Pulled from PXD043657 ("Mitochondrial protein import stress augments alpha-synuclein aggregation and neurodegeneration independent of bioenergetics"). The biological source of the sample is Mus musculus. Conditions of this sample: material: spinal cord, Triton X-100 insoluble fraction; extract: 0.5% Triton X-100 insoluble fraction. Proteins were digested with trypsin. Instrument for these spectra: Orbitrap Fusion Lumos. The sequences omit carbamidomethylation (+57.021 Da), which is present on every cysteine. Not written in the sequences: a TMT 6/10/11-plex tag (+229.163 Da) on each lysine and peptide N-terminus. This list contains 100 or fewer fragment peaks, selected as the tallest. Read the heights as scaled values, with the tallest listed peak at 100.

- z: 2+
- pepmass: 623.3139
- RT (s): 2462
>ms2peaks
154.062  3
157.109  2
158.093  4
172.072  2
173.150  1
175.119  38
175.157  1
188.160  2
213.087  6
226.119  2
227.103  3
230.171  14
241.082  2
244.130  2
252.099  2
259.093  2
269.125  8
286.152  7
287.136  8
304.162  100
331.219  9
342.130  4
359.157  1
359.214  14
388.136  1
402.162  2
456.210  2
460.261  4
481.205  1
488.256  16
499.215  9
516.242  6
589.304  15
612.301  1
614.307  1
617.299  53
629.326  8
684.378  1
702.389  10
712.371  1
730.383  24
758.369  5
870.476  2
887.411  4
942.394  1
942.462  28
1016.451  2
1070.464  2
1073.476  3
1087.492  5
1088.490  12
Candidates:
- EEELPDER, 99%
Calculated monoisotopic mass: 1244.6088 Da; Error: +3.6 ppm; Bond coverage: 6 of 7; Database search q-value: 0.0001; Protein's organism: Mus musculus; Measured neutral mass: 1244.613 Da; Order not fixed by the main ion series: P5-D6
Identified fragments:
m/z 157.109: y1-H2O
m/z 158.093: y1-NH3
m/z 175.119: y1
m/z 213.087: internal-PD
m/z 230.171: tag ion
m/z 241.082: internal-EE-H2O
m/z 259.093: internal-EE
m/z 286.152: y2-H2O
m/z 287.136: y2-NH3
m/z 304.162: y2
m/z 331.219: a1
m/z 342.130: internal-PDE
m/z 359.214: b1
m/z 402.162: y3-NH3
m/z 460.261: a2
m/z 488.256: b2
m/z 499.215: y4-NH3
m/z 516.242: y4
m/z 589.304: a3
m/z 612.301: y5-NH3
m/z 614.307: parent-H2O++
m/z 617.299: b3
m/z 629.326: y5
m/z 702.389: a4
m/z 712.371: b4-H2O
m/z 730.383: b4
m/z 758.369: y6
m/z 887.411: y7
m/z 942.462: b6